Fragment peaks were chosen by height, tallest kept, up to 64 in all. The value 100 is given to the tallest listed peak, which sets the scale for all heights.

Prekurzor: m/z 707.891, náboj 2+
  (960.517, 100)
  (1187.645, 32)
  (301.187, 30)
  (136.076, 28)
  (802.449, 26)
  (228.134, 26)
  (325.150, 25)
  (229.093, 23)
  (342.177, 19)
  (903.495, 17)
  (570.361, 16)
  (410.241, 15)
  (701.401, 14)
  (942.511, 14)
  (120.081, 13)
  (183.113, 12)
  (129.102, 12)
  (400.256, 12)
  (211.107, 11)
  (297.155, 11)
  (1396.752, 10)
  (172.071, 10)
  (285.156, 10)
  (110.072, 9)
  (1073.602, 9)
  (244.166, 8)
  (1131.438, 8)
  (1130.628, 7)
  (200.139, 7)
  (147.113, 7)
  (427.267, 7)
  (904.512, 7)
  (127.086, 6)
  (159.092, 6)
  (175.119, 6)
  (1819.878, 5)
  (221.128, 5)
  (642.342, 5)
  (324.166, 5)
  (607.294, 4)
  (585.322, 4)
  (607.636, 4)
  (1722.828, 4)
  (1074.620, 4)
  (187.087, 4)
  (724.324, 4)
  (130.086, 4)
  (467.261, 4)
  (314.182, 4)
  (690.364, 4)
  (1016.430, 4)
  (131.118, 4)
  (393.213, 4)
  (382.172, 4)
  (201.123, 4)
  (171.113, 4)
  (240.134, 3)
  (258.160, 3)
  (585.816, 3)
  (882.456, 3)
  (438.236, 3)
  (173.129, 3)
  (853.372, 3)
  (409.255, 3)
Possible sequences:
- LNGGLGTTMGLVGPK, probability 99%
Elemental formula: C61H107N17O19S
Matched intensity: 69%
Bonds covered: 12 of 14
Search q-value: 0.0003
Protein: UTP--glucose-1-phosphate uridylyltransferase (NEMVEDRAFT_v1g178554, A7RIW3)
Organism: Nematostella vectensis
Precursor neutral mass: 1413.767 Da
Labelled peaks: y1 +K 147.113, y2 +P 244.166, y3 +G 301.187, y4 +V 400.256, y6 +GL 570.361, y7 +M 701.401, y8 +T 802.449, y9 +T 903.495, y10 +G 960.517, y11 +L 1073.602, y12 +G 1130.628, y13 +G 1187.645, b2 +LN 228.134, b3 +G 285.156, b4 +G 342.177, y1-H2O 129.102, y1-NH3 130.086, y8-NH3++ 393.213, y10-H2O 942.511, y13-H2O++ 585.322, y13-NH3++ 585.816, y14-H2O++ 642.342, b2-NH3 211.107, b4-H2O 324.166, b4-NH3 325.150, b5-NH3 438.236, a2 200.139, a4 314.182, int. GL 171.113, int. NG 172.071, int. NGG 229.093

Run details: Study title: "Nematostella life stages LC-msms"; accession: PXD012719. The sample was obtained from Nematostella vectensis. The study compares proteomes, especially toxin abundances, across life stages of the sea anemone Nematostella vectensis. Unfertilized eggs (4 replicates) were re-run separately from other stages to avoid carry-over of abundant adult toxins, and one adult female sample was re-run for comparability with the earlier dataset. Proteins were proteolysed with trypsin. The mass spectrometer used for acquisition was Q Exactive. Where isotope peaks gave a fragment's charge, it was converted to its singly charged m/z.